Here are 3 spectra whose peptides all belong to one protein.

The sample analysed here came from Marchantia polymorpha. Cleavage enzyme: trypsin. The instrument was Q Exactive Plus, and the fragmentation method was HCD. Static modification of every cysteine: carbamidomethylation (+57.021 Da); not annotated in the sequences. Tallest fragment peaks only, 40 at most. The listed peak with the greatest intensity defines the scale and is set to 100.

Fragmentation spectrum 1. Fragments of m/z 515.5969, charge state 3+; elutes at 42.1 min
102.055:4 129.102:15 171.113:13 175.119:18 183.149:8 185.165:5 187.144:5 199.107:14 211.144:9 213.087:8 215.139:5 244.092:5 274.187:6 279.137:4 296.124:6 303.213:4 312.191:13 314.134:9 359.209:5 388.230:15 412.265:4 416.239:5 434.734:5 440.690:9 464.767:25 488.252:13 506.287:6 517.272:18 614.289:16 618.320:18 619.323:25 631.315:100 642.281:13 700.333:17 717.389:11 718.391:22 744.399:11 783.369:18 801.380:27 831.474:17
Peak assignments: y1 +R (175.119) | y2 +V (274.187) | y3 +N (388.230) | y4 +E (517.272) | y5 +N (631.315) | y6 +I (744.399) | b3 +KVM (359.209) | b4 +E (488.252) | b6 +PD (700.333) | b7 +T (801.380) | y5-NH3 (614.289) | b2-NH3 (211.144) | b7-H2O (783.369) | TI-CO internal (187.144) | PD internal (213.087) | TI internal (215.139) | NE internal (244.092) | PDT-H2O internal (296.124) | PDT internal (314.134) | imm(E) (102.055)
Peptide candidates:
1. KVMEPDTINENVR | very strong, 99%

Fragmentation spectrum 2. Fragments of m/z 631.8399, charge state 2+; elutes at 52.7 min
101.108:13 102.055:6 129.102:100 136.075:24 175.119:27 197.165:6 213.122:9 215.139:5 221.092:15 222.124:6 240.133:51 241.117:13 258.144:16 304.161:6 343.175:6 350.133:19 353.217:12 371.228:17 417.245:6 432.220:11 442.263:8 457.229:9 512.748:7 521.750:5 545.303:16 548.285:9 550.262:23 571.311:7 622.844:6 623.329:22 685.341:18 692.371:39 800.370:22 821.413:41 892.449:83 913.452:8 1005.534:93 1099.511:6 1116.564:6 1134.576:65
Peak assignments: y1 +R (175.119) | y2 +E (304.161) | y3 +Q (432.220) | y4 +I (545.303) | y5 +F (692.371) | y6 +E (821.413) | y7 +A (892.449) | y8 +I (1005.534) | y9 +E (1134.576) | b2 +KE (258.144) | b3 +I (371.228) | b4 +A (442.263) | b5 +E (571.311) | y9-H2O (1116.564) | b2-H2O (240.133) | b2-NH3 (241.117) | b3-H2O (353.217) | a1 (101.108) | prec-NH3^2+ (623.329) | imm(E) (102.055)
Peptide candidates:
1. KEIAEFIQER | very strong, 99%

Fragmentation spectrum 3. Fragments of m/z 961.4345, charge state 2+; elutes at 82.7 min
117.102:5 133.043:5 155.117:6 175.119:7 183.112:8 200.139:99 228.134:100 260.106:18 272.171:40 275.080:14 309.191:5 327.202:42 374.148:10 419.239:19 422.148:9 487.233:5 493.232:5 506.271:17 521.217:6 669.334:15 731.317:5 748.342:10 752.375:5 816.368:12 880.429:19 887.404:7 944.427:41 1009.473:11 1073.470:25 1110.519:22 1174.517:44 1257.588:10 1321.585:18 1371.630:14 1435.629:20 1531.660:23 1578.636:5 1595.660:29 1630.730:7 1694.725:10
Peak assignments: y1 +R (175.119) | y2 +P (272.171) | y3 +F (419.239) | y4 +S (506.271) | y5 +Y (669.334) | y6 +M(ox) (816.368) | y7 +A (887.404) | y8 +G (944.427) | y9 +E (1073.470) | y10 +T (1174.517) | y11 +F (1321.585) | y12 +N (1435.629) | y13 +C (1595.660) | y14 +V (1694.725) | b2 +NI (228.134) | b3 +V (327.202) | b4 +C (487.233) | b6 +NF (748.342) | y6-CH4SO (752.375) | y8-CH4SO (880.429) | y9-CH4SO (1009.473) | y10-CH4SO (1110.519) | y11-CH4SO (1257.588) | y12-CH4SO (1371.630) | y13-CH4SO (1531.660) | y13-NH3 (1578.636) | y14-CH4SO (1630.730) | b3-H2O (309.191) | b6-NH3 (731.317) | a2 (200.139) | VC internal (260.106) | CN internal (275.080) | VCN internal (374.148) | CNF internal (422.148) | VCNF internal (521.217) | imm(C(cam)) (133.043)
Peptide candidates:
1. NIVCNFTEGAM(ox)YSFPR | very strong, 99%

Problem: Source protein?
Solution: Aminotransferase class I/classII large domain-containing protein (AXG93_4689s1670, A0A176WKI5).

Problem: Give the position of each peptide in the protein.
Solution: KVMEPDTINENVR (5-17), KEIAEFIQER (115-124), NIVCNFTEGAMYSFPR (380-395).

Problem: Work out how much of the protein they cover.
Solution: 39/481 residues (8%).